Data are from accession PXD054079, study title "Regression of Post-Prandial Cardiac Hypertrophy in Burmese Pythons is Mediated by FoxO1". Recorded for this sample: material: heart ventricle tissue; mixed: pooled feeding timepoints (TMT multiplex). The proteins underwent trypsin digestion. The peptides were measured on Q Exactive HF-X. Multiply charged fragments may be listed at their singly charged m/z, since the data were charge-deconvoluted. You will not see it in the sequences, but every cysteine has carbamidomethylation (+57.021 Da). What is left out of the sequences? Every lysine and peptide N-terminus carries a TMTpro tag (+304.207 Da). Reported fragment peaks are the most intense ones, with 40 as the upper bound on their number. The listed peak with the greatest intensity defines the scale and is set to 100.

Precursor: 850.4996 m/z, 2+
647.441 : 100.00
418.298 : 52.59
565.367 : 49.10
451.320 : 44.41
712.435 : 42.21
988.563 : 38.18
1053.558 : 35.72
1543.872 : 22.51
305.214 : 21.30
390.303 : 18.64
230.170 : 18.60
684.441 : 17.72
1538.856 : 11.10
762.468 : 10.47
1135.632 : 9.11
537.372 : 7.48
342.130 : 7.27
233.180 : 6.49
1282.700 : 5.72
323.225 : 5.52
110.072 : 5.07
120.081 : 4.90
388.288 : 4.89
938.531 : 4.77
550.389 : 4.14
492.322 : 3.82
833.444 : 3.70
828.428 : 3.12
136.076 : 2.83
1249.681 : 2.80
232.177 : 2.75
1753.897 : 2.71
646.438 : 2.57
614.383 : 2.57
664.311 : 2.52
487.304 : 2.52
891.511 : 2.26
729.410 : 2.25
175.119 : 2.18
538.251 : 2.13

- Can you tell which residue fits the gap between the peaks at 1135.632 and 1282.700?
  The gap comes to 147.068. The residue that fits is phenylalanine (F), residue mass 147.068.

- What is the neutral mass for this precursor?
  M = (m/z − 1.00728) × 2 = 1698.985 Da.

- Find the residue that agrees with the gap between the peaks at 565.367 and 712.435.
  Delta = 147.068; match: phenylalanine (F) (residue mass 147.068).

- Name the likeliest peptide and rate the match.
  LFFPEDPVK, probability 0.99

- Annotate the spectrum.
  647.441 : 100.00 y3
418.298 : 52.59 b1
565.367 : 49.10 b2
451.320 : 44.41 y1
712.435 : 42.21 b3
988.563 : 38.18 y6
1053.558 : 35.72 b6
1543.872 : 22.51 ?
305.214 : 21.30 intact tag
390.303 : 18.64 a1
230.170 : 18.60 ?
684.441 : 17.72 a3
1538.856 : 11.10 ?
762.468 : 10.47 y4
1135.632 : 9.11 y7
537.372 : 7.48 a2
342.130 : 7.27 internal PED
233.180 : 6.49 ?
1282.700 : 5.72 y8
323.225 : 5.52 ?
110.072 : 5.07 ?
120.081 : 4.90 imm(F)
388.288 : 4.89 ?
938.531 : 4.77 b5
550.389 : 4.14 y2
492.322 : 3.82 ?
833.444 : 3.70 ?
828.428 : 3.12 ?
136.076 : 2.83 ?
1249.681 : 2.80 b8
232.177 : 2.75 ?
1753.897 : 2.71 ?
646.438 : 2.57 ?
614.383 : 2.57 ?
664.311 : 2.52 ?
487.304 : 2.52 ?
891.511 : 2.26 y5
729.410 : 2.25 ?
175.119 : 2.18 ?
538.251 : 2.13 internal PEDPV

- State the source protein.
  5-phosphohydroxy-L-lysine phospho-lyase (LOC103068075, A0A9F3QSN5), residues 25 to 33.

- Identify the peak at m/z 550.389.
  The signal at m/z 550.389 corresponds to y2, namely the last 2 residues (VK), charge 1+.

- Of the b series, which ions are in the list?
  b1, b2, b3, b5, b6 and b8.